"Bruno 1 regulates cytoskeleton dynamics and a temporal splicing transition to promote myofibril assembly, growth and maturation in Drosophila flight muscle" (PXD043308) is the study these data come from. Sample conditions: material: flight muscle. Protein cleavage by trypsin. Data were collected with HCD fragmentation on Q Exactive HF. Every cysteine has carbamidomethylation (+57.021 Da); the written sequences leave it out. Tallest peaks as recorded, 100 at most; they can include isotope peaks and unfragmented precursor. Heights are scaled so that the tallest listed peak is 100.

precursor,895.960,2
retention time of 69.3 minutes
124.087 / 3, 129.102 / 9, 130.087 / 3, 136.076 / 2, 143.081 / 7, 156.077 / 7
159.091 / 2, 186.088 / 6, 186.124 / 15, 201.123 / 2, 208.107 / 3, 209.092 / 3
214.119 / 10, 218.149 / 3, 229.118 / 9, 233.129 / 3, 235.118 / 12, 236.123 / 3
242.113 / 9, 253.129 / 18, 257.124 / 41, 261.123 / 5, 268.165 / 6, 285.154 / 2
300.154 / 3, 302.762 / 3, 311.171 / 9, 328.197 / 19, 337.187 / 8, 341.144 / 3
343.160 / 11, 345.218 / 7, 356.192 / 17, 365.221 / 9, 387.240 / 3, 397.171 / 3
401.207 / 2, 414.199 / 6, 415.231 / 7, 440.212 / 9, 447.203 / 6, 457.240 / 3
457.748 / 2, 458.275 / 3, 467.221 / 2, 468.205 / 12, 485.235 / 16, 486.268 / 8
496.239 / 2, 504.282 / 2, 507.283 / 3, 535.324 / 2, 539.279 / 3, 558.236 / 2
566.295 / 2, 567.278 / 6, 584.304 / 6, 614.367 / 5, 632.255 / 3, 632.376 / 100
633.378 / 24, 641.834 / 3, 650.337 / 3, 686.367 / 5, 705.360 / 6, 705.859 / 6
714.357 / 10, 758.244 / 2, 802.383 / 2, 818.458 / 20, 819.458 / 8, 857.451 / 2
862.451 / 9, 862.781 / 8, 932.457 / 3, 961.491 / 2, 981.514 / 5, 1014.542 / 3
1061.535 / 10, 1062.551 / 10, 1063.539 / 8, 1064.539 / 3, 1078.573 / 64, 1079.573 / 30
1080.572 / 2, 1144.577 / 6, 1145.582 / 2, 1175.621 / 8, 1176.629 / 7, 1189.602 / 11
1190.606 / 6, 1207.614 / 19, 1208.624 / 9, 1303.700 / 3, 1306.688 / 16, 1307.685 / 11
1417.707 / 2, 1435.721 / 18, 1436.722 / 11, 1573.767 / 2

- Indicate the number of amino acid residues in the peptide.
  Length: 16 residues.

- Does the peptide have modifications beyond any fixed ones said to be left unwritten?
  No, none to report.

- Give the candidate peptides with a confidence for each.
  - AANVEVEPYWPGLFAK (confidence 99%)

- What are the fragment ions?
  y1-H2O = 129.102; y1-NH3 = 130.087; Y immonium = 136.076; b2 = 143.081; W immonium = 159.091; internal AN = 186.088; internal NV-CO = 186.124; y2-NH3 = 201.123; internal NV = 214.119; y2 = 218.149; internal VE = 229.118; internal PY-CO = 233.129; b3 = 257.124; internal PY = 261.123; internal PGL = 268.165; internal ANV = 285.154; a4 = 328.197; internal NVE = 343.160; b4 = 356.192; y3 = 365.221; internal ANVE = 414.199; internal PGLF = 415.231; internal PYW = 447.203; a5 = 457.240; b5-H2O = 467.221; b5-NH3 = 468.205; b5 = 485.235; internal PGLFA = 486.268; y5 = 535.324; b6-H2O = 566.295; b6-NH3 = 567.278; b6 = 584.304; y6 = 632.376; y6 iso1 = 633.378; internal PYWPGL = 714.357; y7 = 818.458; y7 iso1 = 819.458; y8 = 981.514; y9-NH3 = 1061.535; y9 = 1078.573; y9 iso1 = 1079.573; y9 iso2 = 1080.572; y10-H2O = 1189.602; y10-H2O iso1 = 1190.606; y10 = 1207.614; y10 iso1 = 1208.624; y11 = 1306.688; y11 iso1 = 1307.685; y12-H2O = 1417.707; y12 = 1435.721; y12 iso1 = 1436.722; b14 = 1573.767

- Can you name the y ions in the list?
  y2, y3, y5, y6, y7, y8, y9, y10, y11 and y12.